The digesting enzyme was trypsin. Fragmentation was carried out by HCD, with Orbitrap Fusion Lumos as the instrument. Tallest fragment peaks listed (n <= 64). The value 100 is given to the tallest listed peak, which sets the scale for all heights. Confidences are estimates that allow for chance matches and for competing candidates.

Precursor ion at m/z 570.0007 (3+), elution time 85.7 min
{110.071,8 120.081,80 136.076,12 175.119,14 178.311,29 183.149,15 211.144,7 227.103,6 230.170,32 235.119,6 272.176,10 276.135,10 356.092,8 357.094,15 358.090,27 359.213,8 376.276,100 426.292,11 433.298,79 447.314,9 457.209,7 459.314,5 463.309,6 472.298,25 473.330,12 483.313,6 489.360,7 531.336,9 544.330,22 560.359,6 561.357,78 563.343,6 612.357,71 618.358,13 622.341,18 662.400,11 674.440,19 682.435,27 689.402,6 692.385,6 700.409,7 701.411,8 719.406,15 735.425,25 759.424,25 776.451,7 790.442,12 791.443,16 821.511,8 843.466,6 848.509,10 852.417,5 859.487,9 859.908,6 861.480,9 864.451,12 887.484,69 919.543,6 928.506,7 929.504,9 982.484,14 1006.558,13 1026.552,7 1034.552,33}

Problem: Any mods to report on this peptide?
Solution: Yes, it carries a TMT 6/10/11-plex tag on the N-terminus and a TMT 6/10/11-plex tag on K11.

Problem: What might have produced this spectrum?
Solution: [TMT6plex]-PVGEFQFIQGK[TMT6plex]
Match confidence: very strong
Runners-up: none in contention

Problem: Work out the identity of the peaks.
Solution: 376.276 is y1, 120.081 is F immonium, 433.298 is y2, 561.357 is y3, 612.357 is b4, 887.484 is b6, 1034.552 is b7, 230.170 is tag ion, 759.424 is b5, 544.330 is y3-NH3, 674.440 is y4, 1006.558 is a7, 426.292 is b2, 276.135 is int FQ, 859.487 is a6, 821.511 is y5, 483.313 is b3

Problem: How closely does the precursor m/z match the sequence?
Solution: The error is +2.4 ppm, given a calculated m/z of 569.9993.

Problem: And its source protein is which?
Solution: Isovaleryl-CoA dehydrogenase, mitochondrial (IVD, Q9SWG0), residues 302 to 312; it is shared, with other genes numbering 3.

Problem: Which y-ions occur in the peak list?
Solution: y1, y2, y3, y4 and y5.

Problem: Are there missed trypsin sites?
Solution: No missed sites.